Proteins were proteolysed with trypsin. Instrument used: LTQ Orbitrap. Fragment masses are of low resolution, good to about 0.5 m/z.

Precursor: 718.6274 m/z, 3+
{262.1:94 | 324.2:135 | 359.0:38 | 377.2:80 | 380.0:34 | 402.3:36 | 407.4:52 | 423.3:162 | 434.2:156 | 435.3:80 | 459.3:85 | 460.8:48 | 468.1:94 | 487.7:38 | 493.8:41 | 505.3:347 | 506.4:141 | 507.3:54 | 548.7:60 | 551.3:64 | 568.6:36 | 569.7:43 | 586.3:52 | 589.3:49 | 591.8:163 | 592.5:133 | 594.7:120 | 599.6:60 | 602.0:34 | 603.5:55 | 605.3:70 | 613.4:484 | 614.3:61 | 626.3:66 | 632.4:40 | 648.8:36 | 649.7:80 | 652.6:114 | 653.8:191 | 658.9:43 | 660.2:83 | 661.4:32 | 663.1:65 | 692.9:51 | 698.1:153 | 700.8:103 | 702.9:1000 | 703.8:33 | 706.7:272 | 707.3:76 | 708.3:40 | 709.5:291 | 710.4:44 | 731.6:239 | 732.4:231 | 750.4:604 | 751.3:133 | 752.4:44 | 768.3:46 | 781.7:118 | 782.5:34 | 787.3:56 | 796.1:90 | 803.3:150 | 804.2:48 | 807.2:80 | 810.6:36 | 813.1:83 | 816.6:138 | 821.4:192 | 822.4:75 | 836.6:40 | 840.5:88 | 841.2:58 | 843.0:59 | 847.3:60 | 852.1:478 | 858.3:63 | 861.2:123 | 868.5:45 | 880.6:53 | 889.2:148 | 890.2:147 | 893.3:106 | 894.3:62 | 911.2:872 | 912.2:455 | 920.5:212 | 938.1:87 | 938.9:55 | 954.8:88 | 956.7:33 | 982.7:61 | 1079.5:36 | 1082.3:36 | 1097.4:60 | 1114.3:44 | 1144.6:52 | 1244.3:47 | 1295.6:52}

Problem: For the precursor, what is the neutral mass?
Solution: 2152.860 Da, where the mass equals 3 times (m/z − 1.00728).

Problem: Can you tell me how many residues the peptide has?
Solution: The peptide has 21 residues.

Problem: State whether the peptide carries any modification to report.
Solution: Yes, record phosphorylation on T1 and oxidation on M6.

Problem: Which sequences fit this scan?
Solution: T[+79.9663]PQGDM[+15.9949]NAPPEVAGTSAGDDK [99%]

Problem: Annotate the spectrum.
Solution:
ion	m/z
y2	262.1
y3	377.2
y4	434.2
y10++	460.8
y5	505.3
y5 isotope	506.4
y6	592.5
y13-H2O++	613.4
b13-H3PO4++	653.8
b13++	702.9
b14++	731.6
y8-H2O	732.4
y8	750.4
y8 isotope	751.3
b15++	781.7
y9-H2O	803.3
y9-H2O isotope	804.2
b16-H2O++	816.6
y9	821.4
b18-H3PO4++ or b7	840.5
b17-H2O++	852.1
b17++	861.2
b18++	889.2
b8-H2O	893.3
b8	911.2
b8 isotope	912.2
y10	920.5
b19-H2O++ or y19++	938.1

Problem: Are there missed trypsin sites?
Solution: None present.

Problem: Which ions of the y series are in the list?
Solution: y2, y3, y4, y5, y6, y8, y9 and y10.

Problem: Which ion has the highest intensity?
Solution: m/z 702.9 is assigned as b13++, that is, the first 13 residues (TPQGDMNAPPEVA), charge 2+.